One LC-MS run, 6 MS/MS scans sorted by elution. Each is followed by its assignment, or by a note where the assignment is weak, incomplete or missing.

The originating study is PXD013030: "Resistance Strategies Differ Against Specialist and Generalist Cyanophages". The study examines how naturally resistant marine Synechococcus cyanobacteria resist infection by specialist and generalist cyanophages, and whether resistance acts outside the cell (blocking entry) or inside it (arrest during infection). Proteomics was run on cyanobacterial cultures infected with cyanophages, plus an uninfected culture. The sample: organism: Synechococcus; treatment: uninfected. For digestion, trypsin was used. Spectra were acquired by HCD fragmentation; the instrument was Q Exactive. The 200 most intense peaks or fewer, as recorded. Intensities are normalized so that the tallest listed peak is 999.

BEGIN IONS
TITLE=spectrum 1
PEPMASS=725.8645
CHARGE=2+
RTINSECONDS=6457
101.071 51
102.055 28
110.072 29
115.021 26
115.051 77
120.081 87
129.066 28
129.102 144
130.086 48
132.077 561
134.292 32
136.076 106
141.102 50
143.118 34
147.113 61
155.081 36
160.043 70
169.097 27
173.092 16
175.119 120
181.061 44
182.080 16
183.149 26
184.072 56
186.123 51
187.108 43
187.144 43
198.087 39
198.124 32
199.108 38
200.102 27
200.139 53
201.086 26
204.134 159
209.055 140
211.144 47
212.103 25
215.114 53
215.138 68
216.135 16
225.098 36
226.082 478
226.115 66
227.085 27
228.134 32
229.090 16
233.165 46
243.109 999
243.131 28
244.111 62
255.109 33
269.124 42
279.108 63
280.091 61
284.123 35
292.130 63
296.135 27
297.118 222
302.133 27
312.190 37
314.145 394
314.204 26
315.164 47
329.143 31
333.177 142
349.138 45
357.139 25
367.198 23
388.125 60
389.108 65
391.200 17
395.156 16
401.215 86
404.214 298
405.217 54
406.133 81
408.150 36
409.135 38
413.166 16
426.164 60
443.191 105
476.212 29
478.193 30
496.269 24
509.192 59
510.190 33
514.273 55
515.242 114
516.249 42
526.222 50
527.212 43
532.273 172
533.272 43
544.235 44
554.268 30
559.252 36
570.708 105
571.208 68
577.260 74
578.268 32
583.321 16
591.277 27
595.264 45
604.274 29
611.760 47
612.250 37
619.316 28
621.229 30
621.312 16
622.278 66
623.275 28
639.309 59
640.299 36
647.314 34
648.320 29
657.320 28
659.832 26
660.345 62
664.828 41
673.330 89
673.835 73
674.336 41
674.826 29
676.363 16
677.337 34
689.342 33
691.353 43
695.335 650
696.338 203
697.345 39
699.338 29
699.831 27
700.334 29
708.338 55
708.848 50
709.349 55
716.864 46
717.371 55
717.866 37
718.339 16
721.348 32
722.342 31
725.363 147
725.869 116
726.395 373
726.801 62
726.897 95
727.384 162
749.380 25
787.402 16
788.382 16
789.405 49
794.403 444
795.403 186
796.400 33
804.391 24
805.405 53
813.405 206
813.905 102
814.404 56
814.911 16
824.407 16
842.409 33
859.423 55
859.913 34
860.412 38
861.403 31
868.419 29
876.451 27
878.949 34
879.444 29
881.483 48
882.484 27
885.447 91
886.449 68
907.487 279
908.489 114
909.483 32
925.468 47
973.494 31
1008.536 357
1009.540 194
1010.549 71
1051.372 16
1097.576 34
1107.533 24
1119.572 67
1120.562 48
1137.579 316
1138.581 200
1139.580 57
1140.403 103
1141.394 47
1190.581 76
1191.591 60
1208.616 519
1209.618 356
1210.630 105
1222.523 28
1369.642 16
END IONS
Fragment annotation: 243.109 b2, 695.335 y5, 1208.616 y10, 226.082 b2-NH3, 794.403 y6, 314.145 b3, 1008.536 y8, 1209.618 y10 isotope, 1137.579 y9, 404.214 y3, 907.487 y7, 297.118 b3-NH3, 696.338 y5 isotope, 1138.581 y9 isotope, 1009.540 y8 isotope, 795.403 y6 isotope, 532.273 y4, 129.102 y1-H2O, 333.177 y2, 515.242 y4-NH3, 908.489 y7 isotope, 136.076 immonium Y, 443.191 b4, 1210.630 y10 2nd isotope, 1010.549 y8 2nd isotope, 215.138 int(TL), 1119.572 y9-H2O, 292.130 int(YQ), 244.111 b2 isotope, 147.113 y1, 426.164 b4-NH3, 639.309 b6-H2O, 1139.580 y9 2nd isotope, 405.217 y3 isotope, 215.114 a2, 101.071 immonium Q, 526.222 b5-H2O, 130.086 y1-NH3, 315.164 y2-H2O, 544.235 b5, 527.212 b5-NH3, 187.144 int(TL-CO), 533.272 y4 isotope, 516.249 y4-NH3 isotope, 697.345 y5 2nd isotope, 225.098 b2-H2O, 640.299 b6-NH3, 284.123 int(AET-H2O), 796.400 y6 2nd isotope, 329.143 int(QAE), 657.320 b6, 102.055 immonium E, 227.085 b2-NH3 isotope, 200.102 int(QA), 302.133 int(AET), 296.135 b3-H2O, 201.086 int(AE), 659.832 y11-H2O++, 391.200 int(VYQ), 173.092 int(AE-CO)
First choice: NQAETLVYQAE(+57.02)K (about even, 45%); else NQAETLVYQAEK(+57.02) (less likely, 30%)
Same sequence; the site is what is uncertain.
Measured neutral mass: 1449.714 Da

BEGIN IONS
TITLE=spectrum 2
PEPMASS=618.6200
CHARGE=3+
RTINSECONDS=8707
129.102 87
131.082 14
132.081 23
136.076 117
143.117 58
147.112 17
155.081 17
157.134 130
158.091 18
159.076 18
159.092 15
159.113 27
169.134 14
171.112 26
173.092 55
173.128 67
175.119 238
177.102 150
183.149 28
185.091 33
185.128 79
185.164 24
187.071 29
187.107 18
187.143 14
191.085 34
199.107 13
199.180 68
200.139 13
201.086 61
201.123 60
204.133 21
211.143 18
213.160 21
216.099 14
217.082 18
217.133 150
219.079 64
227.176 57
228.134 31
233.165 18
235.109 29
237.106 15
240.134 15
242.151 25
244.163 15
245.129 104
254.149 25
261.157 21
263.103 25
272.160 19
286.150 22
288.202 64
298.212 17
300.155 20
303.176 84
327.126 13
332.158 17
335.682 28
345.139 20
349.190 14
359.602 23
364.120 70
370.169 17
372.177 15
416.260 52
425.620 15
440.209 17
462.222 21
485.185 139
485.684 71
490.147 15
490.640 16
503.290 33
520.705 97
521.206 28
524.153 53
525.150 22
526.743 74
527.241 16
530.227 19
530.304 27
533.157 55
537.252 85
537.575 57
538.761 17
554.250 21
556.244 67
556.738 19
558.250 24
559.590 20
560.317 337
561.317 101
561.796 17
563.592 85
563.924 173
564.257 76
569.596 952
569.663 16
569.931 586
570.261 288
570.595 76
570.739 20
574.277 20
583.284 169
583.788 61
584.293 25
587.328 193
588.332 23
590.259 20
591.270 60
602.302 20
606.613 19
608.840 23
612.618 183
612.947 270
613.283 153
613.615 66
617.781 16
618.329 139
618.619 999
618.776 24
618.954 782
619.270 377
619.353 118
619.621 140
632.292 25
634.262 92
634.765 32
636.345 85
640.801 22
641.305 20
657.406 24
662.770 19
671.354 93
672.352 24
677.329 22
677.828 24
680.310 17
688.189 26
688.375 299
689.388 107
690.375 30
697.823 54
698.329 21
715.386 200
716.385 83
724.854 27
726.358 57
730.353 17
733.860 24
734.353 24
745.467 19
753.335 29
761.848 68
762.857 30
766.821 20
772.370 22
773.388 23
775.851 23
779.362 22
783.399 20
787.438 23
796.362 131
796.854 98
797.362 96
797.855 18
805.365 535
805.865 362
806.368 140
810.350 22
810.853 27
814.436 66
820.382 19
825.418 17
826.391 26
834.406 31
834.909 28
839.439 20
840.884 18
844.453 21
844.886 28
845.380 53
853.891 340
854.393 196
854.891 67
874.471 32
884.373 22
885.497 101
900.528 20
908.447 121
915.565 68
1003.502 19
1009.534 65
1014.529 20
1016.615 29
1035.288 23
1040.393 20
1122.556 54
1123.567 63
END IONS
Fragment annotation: 618.619 prec+++, 569.596 y15+++, 618.954 prec+++ isotope, 569.931 y15+++ isotope, 805.365 y14++, 805.865 y14++ isotope, 853.891 y15++, 570.261 y15+++ 2nd isotope, 612.947 prec-NH3+++, 175.119 y1, 715.386 y6, 854.393 y15++ isotope, 587.328 y5, 612.618 prec-H2O+++, 583.284 y10++, 613.283 prec-NH3+++ isotope, 217.133 a2, 806.368 y14++ 2nd isotope, 796.362 y14-H2O++, 245.129 b2, 885.497 y8, 303.176 y2, 716.385 y6 isotope, 570.595 y15+++ 3rd isotope, 526.743 y9++, 761.848 y13++, 854.891 y15++ 2nd isotope, 613.615 prec-NH3+++ 2nd isotope, 583.788 y10++ isotope, 697.823 y12++, 845.380 y15-NH3++, 416.260 y3, 753.335 y13-NH3++, 844.886 y15-H2O++, 530.304 y4, 584.293 y10++ 2nd isotope, 588.332 y5 isotope, 640.801 y11++, 286.150 y2-NH3, 698.329 y12++ isotope, 641.305 y11++ isotope, 574.277 y10-H2O++, 1040.393 b9, 158.091 y1-NH3, 332.158 b3, 527.241 y9++ isotope
First choice: FPSQNDLEAVQGNIQR with a calcium ion in place of two protons (+37.947 Da); the site is not settled (highly likely, 90%)
Measured neutral mass: 1852.838 Da

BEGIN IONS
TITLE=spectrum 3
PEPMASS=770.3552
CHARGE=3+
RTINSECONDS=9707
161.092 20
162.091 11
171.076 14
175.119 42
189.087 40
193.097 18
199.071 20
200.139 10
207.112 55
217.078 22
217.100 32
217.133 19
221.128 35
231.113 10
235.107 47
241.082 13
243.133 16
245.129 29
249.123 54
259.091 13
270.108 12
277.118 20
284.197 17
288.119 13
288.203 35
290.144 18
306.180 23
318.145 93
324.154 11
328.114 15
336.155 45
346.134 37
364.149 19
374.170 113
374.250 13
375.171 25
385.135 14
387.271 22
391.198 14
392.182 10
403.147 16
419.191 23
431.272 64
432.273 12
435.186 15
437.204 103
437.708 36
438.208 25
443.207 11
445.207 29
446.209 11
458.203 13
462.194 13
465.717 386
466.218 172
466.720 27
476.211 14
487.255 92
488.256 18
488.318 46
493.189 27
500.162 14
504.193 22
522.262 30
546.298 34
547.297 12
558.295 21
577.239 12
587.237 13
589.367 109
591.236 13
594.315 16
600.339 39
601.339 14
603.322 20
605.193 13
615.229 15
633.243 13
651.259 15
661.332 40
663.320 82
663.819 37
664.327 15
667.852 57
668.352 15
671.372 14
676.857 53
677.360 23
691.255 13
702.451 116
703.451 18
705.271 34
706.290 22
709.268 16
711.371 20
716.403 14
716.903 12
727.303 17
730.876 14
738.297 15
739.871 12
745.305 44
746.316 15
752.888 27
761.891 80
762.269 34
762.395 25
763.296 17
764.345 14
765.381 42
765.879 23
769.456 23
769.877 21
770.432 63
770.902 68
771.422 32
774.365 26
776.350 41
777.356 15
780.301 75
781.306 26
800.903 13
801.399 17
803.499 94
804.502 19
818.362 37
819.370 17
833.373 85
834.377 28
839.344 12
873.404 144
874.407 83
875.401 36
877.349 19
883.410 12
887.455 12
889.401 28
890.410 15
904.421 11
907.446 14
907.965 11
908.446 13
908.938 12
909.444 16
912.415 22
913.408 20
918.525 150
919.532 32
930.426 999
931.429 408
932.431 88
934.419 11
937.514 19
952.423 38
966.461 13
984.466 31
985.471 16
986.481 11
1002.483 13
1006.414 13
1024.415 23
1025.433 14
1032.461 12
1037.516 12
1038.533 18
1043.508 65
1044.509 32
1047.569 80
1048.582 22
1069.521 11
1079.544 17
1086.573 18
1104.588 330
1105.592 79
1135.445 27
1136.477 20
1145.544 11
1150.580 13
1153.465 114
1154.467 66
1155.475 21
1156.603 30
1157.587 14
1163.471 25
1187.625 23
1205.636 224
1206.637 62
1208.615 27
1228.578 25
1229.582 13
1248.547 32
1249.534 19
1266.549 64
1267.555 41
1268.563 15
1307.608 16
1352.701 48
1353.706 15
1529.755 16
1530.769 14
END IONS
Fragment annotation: 930.426 y8, 931.429 y8 isotope, 465.717 y8++, 466.218 y8++ isotope, 1153.465 b10, 374.170 int(PFE), 487.255 int(PFEL), 932.431 y8 2nd isotope, 833.373 y7, 780.301 b7, 1154.467 b10 isotope, 1043.508 y9, 431.272 y3, 1266.549 b11, 207.112 a2, 249.123 int(FE-CO), 235.107 b2, 336.155 a3, 765.381 y13++, 776.350 y6, 1267.555 b11 isotope, 600.339 int(PFELI), 546.298 y4, 1044.509 y9 isotope, 1248.547 b11-H2O, 217.100 b2-H2O, 1156.603 y10, 522.262 y9++, 245.129 int(PF), 445.207 int(EAPF), 834.377 y7 isotope, 1135.445 b10-H2O, 466.720 y8++ 2nd isotope, 493.189 b4, 781.306 b7 isotope, 375.171 int(PFE) isotope, 1024.415 b9, 765.879 y13++ isotope, 912.415 y8-H2O, 1155.475 b10 2nd isotope, 277.118 int(FE), 364.149 b3, 877.349 b8, 217.133 int(PF-CO), 488.256 int(PFEL) isotope, 801.399 y14++ isotope, 1529.755 y13, 243.133 int(EL), 709.268 b6, 777.356 y6 isotope, 1268.563 b11 2nd isotope, 500.162 int(PGDDD), 601.339 int(PFELI) isotope, 1530.769 y13 isotope, 764.345 prec-H2O+++, 385.135 int(PGDD), 259.091 int(EE), 691.255 b6-H2O, 800.903 y14++, 288.119 int(SEA), 241.082 int(EE-H2O), 1006.414 b9-H2O, 270.108 int(PGD), 432.273 y3 isotope, 547.297 y4 isotope, 446.209 int(EAPF) isotope
First choice: FSEESEAPFELIPGDDDARK(+57.02) (about even, 55%); else FSEESEAPFELIPGDDD(+57.02)ARK (less likely, 5%)
Same sequence; the site is what is uncertain.
Measured neutral mass: 2308.044 Da

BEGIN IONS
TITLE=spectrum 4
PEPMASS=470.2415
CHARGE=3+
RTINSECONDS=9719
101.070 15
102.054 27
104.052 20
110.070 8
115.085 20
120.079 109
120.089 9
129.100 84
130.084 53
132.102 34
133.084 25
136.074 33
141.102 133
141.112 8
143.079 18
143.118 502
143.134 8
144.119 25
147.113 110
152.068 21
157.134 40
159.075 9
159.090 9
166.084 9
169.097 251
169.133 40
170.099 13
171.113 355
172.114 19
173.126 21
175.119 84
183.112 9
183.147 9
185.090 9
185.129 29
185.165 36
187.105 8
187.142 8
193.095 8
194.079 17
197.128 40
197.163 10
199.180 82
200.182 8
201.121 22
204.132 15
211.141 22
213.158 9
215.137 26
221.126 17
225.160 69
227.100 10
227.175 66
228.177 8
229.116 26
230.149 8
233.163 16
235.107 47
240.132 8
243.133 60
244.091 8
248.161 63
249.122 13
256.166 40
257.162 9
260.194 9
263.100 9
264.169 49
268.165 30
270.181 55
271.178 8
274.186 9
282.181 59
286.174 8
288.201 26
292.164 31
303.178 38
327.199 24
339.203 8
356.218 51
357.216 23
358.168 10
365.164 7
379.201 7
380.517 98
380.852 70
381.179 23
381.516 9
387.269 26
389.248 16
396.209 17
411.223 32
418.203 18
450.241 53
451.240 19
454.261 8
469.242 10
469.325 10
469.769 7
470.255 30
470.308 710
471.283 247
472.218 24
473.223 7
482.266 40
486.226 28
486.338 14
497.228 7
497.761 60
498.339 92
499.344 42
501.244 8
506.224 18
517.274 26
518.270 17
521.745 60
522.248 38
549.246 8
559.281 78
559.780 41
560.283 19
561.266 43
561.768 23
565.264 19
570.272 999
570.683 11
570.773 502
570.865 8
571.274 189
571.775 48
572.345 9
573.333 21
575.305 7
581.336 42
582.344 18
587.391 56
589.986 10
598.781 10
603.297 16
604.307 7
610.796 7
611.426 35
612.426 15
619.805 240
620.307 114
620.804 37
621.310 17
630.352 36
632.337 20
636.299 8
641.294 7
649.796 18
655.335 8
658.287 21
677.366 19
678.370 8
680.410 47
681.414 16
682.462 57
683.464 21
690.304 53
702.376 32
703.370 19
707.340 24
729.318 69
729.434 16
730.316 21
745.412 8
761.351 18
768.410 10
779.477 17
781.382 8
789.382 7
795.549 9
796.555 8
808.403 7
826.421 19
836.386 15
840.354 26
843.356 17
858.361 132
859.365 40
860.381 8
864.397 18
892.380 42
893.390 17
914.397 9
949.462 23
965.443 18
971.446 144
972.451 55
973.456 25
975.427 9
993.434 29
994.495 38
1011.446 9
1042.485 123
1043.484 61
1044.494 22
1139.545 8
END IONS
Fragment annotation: 570.272 y11++, 570.773 y11++ isotope, 143.118 a2, 171.113 b2, 169.097 int(PA), 619.805 y12++, 571.274 y11++ 2nd isotope, 971.446 y9, 141.102 int(PA-CO), 858.361 y8, 1042.485 y10, 620.307 y12++ isotope, 147.113 y1, 380.517 y11+++, 129.100 y1-H2O, 380.852 y11+++ isotope, 248.161 y2, 1043.484 y10 isotope, 521.745 y10++, 282.181 int(PAI), 270.181 b3, 972.451 y9 isotope, 450.241 y4, 130.084 y1-NH3, 571.775 y11++ 3rd isotope, 561.266 y11-H2O++, 157.134 int(AI-CO), 169.133 int(VP-CO), 197.128 int(VP), 859.365 y8 isotope, 522.248 y10++ isotope, 620.804 y12++ 2nd isotope, 185.165 int(LV-CO), 702.376 b7, 268.165 int(VPA), 185.129 int(AI), 486.226 y9++, 840.354 y8-H2O, 973.456 y9 2nd isotope, 144.119 a2 isotope, 707.340 y7, 561.768 y11-H2O++ isotope, 1044.494 y10 2nd isotope, 104.052 immonium M, 451.240 y4 isotope, 565.264 y5, 621.310 y12++ 3rd isotope, 170.099 int(PA) isotope, 213.158 int(LV), 1139.545 y11, 636.299 y6, 230.149 y2-H2O, 610.796 y12-H2O++, 379.201 y3
First choice: GLVPAIEAADAMTK + a sodium ion in place of a proton (+21.982 Da) (site open) (highly likely, 90%)
Measured neutral mass: 1407.703 Da

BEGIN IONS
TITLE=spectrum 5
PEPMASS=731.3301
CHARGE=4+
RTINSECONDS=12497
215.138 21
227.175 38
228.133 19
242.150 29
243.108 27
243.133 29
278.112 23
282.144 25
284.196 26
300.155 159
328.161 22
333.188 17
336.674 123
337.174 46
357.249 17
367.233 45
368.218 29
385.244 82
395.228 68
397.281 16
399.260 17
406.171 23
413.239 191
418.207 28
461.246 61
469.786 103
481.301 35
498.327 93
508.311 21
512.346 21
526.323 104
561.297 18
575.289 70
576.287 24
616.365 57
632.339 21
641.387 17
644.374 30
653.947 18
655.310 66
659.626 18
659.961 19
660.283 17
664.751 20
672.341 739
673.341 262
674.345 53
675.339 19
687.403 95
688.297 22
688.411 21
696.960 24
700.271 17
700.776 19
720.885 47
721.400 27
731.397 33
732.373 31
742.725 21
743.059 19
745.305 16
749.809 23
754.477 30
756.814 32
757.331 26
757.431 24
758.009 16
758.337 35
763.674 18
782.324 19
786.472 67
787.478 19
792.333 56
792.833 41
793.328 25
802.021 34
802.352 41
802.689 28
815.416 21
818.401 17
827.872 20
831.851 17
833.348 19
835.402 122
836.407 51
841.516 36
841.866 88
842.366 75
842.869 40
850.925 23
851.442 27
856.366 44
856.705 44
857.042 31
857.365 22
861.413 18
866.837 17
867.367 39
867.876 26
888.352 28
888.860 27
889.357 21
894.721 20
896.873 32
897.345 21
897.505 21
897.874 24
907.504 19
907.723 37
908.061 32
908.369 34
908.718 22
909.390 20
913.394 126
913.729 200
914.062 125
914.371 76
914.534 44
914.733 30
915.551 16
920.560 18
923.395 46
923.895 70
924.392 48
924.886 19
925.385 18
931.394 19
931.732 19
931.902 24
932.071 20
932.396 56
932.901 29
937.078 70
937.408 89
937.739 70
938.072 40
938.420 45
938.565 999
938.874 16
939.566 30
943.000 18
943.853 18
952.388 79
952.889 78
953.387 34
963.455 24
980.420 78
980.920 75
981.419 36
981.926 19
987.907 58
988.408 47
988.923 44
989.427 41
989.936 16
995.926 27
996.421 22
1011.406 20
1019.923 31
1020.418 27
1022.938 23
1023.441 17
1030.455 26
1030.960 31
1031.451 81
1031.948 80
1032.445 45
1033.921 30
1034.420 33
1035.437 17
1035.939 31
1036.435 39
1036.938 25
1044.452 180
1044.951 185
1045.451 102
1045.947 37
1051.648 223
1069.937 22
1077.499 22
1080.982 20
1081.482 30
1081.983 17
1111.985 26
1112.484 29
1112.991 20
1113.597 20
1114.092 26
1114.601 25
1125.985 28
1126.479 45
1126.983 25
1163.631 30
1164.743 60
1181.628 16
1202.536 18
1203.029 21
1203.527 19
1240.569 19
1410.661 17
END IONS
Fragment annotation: 672.341 y7, 673.341 y7 isotope, 300.155 int(EAV), 336.674 y7++, 835.402 y8, 1031.451 y19++, 1031.948 y19++ isotope, 923.895 y17-NH3++ isotope, 575.289 y6, 655.310 y7-NH3, 461.246 y5, 674.345 y7 2nd isotope, 836.407 y8 isotope, 924.392 y17-NH3++ 2nd isotope, 337.174 y7++ isotope, 923.395 y17-NH3++, 1032.445 y19++ 2nd isotope, 1081.482 y20++ isotope, 242.150 b3, 418.207 y8++, 995.926 y18++, 243.108 int(AGN), 282.144 int(EAV-H2O), 576.287 y6 isotope, 931.902 y17++, 963.455 y9, 1022.938 y19-NH3++, 406.171 int(YNQ), 1077.499 y10, 996.421 y18++ isotope, 328.161 y7-NH3++, 1203.029 y22++ isotope, 1080.982 y20++, 782.324 y14++, 924.886 y17-NH3++ 3rd isotope, 1203.527 y22++ 2nd isotope, 1240.569 y11, 861.413 b8, 1202.536 y22++, 333.188 y3, 831.851 y15++, 1410.661 y13, 1023.441 y19-NH3++ isotope, 1081.983 y20++ 2nd isotope, 745.305 b7-NH3
First choice: LAGNYDQVAQEAVDAVYNQYPNGATGR and a calcium ion in place of two protons (+37.947 Da), position not fixed by the fragments (highly likely, 90%)
Measured neutral mass: 2921.291 Da

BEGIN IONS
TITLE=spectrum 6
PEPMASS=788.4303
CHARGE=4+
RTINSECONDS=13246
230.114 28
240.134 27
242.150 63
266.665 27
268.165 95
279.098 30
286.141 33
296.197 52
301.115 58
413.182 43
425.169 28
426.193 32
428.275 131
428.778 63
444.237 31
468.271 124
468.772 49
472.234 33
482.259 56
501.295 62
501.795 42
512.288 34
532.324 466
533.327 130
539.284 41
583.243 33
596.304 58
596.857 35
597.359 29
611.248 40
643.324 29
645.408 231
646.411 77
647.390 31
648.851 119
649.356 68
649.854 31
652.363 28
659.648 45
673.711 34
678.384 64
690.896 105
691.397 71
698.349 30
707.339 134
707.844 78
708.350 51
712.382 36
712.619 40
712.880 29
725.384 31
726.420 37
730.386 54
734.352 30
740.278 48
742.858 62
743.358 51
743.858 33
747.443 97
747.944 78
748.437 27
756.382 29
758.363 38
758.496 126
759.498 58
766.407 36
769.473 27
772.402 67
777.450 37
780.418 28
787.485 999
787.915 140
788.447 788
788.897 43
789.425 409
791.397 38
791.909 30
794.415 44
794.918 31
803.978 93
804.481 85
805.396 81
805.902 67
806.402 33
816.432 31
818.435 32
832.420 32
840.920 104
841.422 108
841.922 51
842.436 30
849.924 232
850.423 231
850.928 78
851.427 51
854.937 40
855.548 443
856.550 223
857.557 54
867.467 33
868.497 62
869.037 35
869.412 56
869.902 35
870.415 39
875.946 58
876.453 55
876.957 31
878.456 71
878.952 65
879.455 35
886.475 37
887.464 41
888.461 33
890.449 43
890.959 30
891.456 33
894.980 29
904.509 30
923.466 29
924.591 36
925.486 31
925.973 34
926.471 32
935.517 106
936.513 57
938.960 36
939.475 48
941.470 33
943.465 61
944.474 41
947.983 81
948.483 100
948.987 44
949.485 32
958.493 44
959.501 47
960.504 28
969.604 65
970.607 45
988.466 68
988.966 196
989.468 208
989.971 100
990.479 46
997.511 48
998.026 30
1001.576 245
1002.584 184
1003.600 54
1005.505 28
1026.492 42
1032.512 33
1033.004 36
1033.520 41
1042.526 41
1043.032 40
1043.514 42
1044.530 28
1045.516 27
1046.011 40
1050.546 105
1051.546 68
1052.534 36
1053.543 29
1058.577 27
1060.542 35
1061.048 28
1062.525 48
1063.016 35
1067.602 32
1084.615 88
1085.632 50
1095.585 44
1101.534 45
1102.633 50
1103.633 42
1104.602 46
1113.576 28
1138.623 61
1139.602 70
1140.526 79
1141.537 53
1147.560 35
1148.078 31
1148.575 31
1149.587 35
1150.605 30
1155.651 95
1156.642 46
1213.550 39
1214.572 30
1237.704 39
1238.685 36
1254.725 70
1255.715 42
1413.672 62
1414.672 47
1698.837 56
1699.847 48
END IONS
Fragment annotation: 532.324 y4, 855.548 y7, 849.924 b16++, 645.408 y5, 850.423 b16++ isotope, 856.550 y7 isotope, 428.275 y7++, 533.327 y4 isotope, 758.496 y6, 841.422 b16-H2O++ isotope, 840.920 b16-H2O++, 948.483 b18++ isotope, 1155.651 y10, 268.165 b3-H2O, 1084.615 y9, 947.983 b18++, 850.928 b16++ 2nd isotope, 646.411 y5 isotope, 1139.602 y20-H2O++, 1254.725 y11, 969.604 y8, 428.778 y7++ isotope, 1138.623 y10-NH3, 759.498 y6 isotope, 301.115 int(N(+0.98)GQ), 596.304 int(PVVADN), 1698.837 b16, 482.259 int(PVVAD), 857.557 y7 2nd isotope, 296.197 int(PVV), 851.427 b16++ 3rd isotope, 841.922 b16-H2O++ 2nd isotope, 1699.847 b16 isotope, 997.511 b19++, 939.475 b18-NH3++, 1104.602 b11-H2O, 970.607 y8 isotope, 948.987 b18++ 2nd isotope, 1237.704 y11-NH3, 1238.685 y22-H2O++, 1147.560 b22++, 867.467 y16-NH3++, 286.141 int(VAD), 949.485 b18++ 3rd isotope, 1067.602 y9-NH3, 756.382 b8, 1005.505 y18-NH3++, 266.665 y4++
First choice: LTAPSQGTPIRFEN(+0.98)GQPVVADNPIIPFIR picked at isotope +2 (more likely than not, 80%)
Measured neutral mass: 3149.692 Da (M+2 peak)